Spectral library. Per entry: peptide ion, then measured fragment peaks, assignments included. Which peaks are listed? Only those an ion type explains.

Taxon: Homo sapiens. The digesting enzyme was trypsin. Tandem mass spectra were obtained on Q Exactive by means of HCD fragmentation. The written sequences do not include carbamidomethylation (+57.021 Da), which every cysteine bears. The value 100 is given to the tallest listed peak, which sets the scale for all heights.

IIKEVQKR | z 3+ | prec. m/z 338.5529
175.119,38.0% y1
199.180,35.1% a2
265.673,6.6% y4++
385.732,40.4% y6-NH3++
394.243,88.7% y6++
431.273,21.4% y3
450.785,45.5% y7++
530.341,34.3% y4
659.384,100.0% y5
787.479,7.3% y6
P(correct): 99%